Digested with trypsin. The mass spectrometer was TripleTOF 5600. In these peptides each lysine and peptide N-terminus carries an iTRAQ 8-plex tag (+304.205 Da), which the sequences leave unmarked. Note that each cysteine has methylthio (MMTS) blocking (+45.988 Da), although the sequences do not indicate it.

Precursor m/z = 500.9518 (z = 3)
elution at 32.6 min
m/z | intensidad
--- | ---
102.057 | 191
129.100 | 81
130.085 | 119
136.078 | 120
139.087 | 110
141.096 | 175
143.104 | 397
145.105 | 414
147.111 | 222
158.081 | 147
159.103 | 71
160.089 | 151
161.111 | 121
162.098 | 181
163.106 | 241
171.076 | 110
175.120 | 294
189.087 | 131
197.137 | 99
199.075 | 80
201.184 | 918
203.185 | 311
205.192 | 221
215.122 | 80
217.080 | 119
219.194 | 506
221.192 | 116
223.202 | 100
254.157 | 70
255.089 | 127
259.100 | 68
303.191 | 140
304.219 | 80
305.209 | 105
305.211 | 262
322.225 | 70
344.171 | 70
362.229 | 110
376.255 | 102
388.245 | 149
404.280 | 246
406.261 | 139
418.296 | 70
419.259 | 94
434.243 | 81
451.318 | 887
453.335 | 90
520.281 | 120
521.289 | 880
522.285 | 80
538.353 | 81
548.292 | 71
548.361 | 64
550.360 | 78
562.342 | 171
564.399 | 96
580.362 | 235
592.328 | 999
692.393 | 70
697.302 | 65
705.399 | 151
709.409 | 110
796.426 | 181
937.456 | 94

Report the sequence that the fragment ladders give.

Given a precursor m/z of 500.9518 and a charge of 3+, the neutral mass equals 1499.834 Da.

Stepping through the y ions from the C-terminus, beginning from water plus a proton (19.018):
y1 451.318: +432.300 = K(+304.21)
y2 580.362: +129.044 = E
y3 709.409: +129.047 = E
y4 796.426: +87.017 = S
Going from the last y ion to the whole peptide (MH+): 704.41 = an unread stretch

b ladder, starting at 1.007 for a proton, read from the N-terminus:
b1 406.261: +405.254 = T with the terminal +304.21
b2 521.289: +115.028 = D
b3 592.328: +71.039 = A
b4 705.399: +113.071 = L/I

The peptide TDAISEEK is the match, with a theoretical mass of 1499.829 Da. Telling L from I takes more than these masses.

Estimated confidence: 99%
Peak labels:
b(3) 592.328
y(1) 451.318
b(2) 521.289
cleaved tag 305.211
y(2) 580.362
Imm-E 102.057
y(4) 796.426
y(2)-H2O 562.342
b(4) 705.399
b(1) 406.261
y(3) 709.409
y(7)²⁺ 548.292